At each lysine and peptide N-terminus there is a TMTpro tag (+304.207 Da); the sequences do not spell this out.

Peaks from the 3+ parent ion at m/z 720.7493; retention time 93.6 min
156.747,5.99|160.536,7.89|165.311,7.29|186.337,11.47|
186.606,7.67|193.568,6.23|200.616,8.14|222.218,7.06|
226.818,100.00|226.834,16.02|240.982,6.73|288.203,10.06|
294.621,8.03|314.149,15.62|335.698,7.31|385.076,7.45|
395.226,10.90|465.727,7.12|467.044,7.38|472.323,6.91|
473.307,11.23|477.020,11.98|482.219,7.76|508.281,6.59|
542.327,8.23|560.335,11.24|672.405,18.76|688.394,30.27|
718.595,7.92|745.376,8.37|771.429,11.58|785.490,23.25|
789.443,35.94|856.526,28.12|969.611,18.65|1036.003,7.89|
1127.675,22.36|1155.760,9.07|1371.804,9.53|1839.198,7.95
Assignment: PASQTPFSALALAELAIR (confidence 0.99)
Explained intensity: 44%; Bonds covered: 11 of 17; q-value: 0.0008; Measured neutral mass: 2159.226 Da
Peaks accounted for: 288.203 = y2+, 472.323 = y4+, 473.307 = b2+, 542.327 = b3-H2O+, 560.335 = b3+, 672.405 = y6+, 688.394 = b4+, 771.429 = b5-H2O+, 785.490 = y7+, 789.443 = b5+, 856.526 = y8+, 969.611 = y9+, 1127.675 = y11+, 1371.804 = y13+

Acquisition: Digestion of the proteins employed trypsin. Instrument = Orbitrap Fusion Lumos.